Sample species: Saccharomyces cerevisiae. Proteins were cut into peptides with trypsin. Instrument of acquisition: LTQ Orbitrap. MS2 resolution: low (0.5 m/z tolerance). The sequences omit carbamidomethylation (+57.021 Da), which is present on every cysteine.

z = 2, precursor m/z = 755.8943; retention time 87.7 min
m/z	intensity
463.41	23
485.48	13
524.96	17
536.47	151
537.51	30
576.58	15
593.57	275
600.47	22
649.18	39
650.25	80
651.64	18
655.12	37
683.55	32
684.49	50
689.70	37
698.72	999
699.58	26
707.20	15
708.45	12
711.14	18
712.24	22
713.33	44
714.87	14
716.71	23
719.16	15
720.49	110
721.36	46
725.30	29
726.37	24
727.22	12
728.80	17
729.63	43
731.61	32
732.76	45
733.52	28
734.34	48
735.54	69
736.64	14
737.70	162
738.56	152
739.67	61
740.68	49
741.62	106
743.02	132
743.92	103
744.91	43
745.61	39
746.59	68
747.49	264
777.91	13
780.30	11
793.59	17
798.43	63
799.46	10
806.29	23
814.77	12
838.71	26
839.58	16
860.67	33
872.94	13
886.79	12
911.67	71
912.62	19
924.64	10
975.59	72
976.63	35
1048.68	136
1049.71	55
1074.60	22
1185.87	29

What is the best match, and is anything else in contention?
DPIHHLFDVYVR, 99%

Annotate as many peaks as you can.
[(536.47, "y4"), (798.43, "y6"), (911.67, "y7"), (1048.68, "y8"), (593.57, "y9^2"), (650.25, "y10^2"), (698.72, "y11^2"), (463.41, "b4"), (600.47, "b5"), (860.67, "b7"), (975.59, "b8"), (1074.60, "b9"), (537.51, "y4 13C"), (799.46, "y6 13C"), (912.62, "y7 13C"), (976.63, "b8 13C"), (1049.71, "y8 13C")]

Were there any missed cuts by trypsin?
None present.

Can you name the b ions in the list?
b4, b5, b7, b8 and b9.

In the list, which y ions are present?
y4, y6, y7, y8, y9, y10 and y11.